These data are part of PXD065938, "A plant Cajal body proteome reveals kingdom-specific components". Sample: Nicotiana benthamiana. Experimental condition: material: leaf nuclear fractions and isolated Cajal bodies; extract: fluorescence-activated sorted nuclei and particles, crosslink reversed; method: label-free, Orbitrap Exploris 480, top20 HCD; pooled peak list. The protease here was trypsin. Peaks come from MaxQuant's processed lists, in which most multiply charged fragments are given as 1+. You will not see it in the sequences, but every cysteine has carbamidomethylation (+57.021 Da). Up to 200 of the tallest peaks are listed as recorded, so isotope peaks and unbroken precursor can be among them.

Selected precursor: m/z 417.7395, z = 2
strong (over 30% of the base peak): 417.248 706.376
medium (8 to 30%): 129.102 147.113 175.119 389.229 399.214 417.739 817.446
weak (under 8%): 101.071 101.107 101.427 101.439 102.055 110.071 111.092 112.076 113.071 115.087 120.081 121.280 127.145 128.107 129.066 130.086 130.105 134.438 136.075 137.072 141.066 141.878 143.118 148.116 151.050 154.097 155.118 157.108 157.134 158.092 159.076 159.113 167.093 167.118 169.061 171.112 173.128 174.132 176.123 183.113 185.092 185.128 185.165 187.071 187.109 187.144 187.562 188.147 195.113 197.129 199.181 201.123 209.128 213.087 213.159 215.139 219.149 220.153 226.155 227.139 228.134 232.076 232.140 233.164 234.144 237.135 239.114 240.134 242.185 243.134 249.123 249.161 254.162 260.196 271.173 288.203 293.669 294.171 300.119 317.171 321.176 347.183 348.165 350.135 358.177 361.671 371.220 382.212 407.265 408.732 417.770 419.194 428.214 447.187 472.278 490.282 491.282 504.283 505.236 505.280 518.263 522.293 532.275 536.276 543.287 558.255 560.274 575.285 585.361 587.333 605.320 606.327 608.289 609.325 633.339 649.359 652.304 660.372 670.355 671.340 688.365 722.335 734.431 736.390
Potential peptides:
* KPSDFLK | 0.99
Formula: C39H63N9O11
Calculated mass: 833.4647 Da
Matched intensity: 41%
Backbone bonds with an ion: 6 of 6
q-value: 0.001
Observed mass: 833.464 Da
Order not fixed by the main ion series: none
Annotated peaks: a1 (101.11), immonium F (120.08), y1-H2O (129.10), y1-NH3 (130.09), y1-H2O iso1 (130.11), y1 (147.11), y1 iso1 (148.12), b2-NH3 (209.13), b2 (226.16), y2-H2O (242.19), y2 (260.20), int(PSD) (300.12), int(SDF) (350.14), y3 (407.27), p-H2O^2 (408.73), p^2 (417.74), b4 (428.21), int(PSDF) (447.19), y4-H2O (504.28), y4 (522.29), b5-NH3 (558.26), int(PSDFL) (560.27), b5 (575.29), y5 (609.33), a6 (660.37), b6-H2O (670.36), b6-NH3 (671.34), b6 (688.37), y6 (706.38)